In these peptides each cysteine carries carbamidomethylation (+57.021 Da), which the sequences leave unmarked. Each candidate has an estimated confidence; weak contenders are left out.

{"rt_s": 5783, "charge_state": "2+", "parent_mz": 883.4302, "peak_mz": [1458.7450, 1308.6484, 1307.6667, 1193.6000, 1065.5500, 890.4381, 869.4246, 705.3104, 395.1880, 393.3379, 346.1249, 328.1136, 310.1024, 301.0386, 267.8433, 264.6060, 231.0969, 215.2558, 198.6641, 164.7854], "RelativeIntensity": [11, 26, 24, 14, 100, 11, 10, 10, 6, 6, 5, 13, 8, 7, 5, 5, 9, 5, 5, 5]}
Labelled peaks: {"869.4246": "y7", "1065.5500": "y9", "1193.6000": "y11", "1307.6667": "y12", "346.1249": "b3", "328.1136": "b3-H2O", "231.0969": "a2", "705.3104": "PVTEYD internal"}
Suggested sequence: EESINGAPVTEYDLTK (fairly high)
Chemical formula: C76H120N18O30
Cleavages seen: 5 of 15
Taxon: Bdellovibrio bacteriovorus

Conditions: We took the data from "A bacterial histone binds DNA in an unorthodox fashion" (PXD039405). Sample details: organism: Bdellovibrio bacteriovorus; material: cells; extract: whole cell extract; method: Q Exactive, HCD, 120 min gradient. The digest was prepared with trypsin. Which fragmentation method? HCD.